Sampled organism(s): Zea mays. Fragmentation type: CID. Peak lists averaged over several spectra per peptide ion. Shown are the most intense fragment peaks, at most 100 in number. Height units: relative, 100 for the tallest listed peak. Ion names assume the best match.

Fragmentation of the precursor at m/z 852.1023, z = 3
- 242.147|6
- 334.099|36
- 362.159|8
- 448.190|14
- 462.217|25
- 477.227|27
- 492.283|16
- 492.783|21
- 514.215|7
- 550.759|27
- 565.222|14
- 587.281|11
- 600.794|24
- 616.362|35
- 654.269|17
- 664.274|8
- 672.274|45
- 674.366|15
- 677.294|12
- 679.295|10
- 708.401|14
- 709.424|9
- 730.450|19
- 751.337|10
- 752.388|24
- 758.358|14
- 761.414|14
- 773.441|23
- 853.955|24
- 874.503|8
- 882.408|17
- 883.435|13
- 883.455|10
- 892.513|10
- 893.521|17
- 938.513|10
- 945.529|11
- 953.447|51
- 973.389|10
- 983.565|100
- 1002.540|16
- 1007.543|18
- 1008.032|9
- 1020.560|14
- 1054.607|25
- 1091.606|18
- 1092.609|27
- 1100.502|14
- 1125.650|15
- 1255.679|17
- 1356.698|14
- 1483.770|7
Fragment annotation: 462.217 (y4), 674.366 (y6), 773.441 (y7), 983.565 (y9), 492.283 (y9 2+), 1054.607 (y10), 1125.650 (y11), 514.215 (b5), 672.274 (b7), 882.408 (b9), 953.447 (b10), 1100.502 (b11), 654.269 (b7-H2O), 751.337 (b8-H2O)
Putative IDs:
1. PAESESAPLAFVDDAAPLVIVGEEK 90%
Molecular formula: C114H180N26O40 | Calculated monoisotopic mass: 2553.2850 Da | Share of listed intensity explained: 39% | Backbone bonds with an ion: 11 of 24 | Order not fixed by the main ion series: P1-E5, S6-A7, P8-L9, V12-D14, P17-L18, I20-V21, G22-K25